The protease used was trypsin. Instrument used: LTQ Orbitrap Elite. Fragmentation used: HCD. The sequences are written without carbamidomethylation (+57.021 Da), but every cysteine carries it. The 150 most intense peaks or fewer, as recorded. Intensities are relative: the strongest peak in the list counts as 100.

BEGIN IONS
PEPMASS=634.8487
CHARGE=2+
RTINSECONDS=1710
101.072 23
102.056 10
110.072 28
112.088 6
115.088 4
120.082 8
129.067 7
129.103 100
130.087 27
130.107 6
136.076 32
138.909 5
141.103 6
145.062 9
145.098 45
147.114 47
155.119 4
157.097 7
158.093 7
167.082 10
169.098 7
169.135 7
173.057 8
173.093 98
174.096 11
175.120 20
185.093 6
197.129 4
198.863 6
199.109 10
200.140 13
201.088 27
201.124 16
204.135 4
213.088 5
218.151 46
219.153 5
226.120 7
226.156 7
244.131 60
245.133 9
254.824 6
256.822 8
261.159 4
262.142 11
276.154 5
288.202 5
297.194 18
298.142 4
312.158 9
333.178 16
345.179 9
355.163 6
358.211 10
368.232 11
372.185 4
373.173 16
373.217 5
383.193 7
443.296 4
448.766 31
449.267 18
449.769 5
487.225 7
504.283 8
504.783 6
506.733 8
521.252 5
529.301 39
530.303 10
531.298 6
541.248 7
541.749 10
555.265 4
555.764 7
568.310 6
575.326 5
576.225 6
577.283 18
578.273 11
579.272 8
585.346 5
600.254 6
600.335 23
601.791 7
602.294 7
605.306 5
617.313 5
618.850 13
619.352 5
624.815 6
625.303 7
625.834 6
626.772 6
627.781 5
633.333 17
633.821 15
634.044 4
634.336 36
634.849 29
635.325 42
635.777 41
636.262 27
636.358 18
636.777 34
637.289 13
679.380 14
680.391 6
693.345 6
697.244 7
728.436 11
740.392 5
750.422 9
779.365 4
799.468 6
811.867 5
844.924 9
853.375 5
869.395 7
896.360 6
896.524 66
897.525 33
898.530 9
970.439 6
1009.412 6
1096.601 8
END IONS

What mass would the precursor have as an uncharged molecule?
1267.683 Da, from (m/z − 1.00728) × 2.

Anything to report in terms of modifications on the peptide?
No reportable modification.

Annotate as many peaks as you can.
y(1)-H2O 129.10, b(2) 173.09, y(9) 896.52, b(3) 244.13, y(1) 147.11, y(2) 218.15, a(2) 145.10, y(5) 529.30, y(9) iso1 897.53, y(9)(2+) 448.77, prec(2+) 634.85, y(1)-NH3 130.09, internal AE 201.09, y(6) 600.34, y(9)(2+) iso1 449.27, internal PAK 297.19, y(3) 333.18, b(4) 373.17, y(2)-NH3 201.12, y(2)-H2O 200.14, y(7) 728.44, internal PAKA 368.23, b(2) iso1 174.10, y(5) iso1 530.30, Imm-E 102.06, y(9) iso2 898.53, a(4) 345.18, internal PVD 312.16, b(3) iso1 245.13, y(10)-H2O(2+) 504.28, y(11) 1096.60, internal PV-CO 169.14, internal APVD 383.19, b(3)-H2O 226.12, internal PA 169.10, y(8) 799.47, internal PA-CO 141.10, y(10)-H2O(2+) iso1 504.78, y(1)-H2O iso1 130.11, b(4)-H2O 355.16, y(2) iso1 219.15, b(8) 740.39, y(9)(2+) iso2 449.77, y(12)-H2O(2+) 575.33, internal AEP 298.14, internal PV 197.13

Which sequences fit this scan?
#1 TAAEPAKAPVDAK	99%

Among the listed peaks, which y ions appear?
y1, y2, y3, y5, y6, y7, y8, y9 and y11.

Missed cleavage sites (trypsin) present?
Missed cleavage count: 1; located after K7.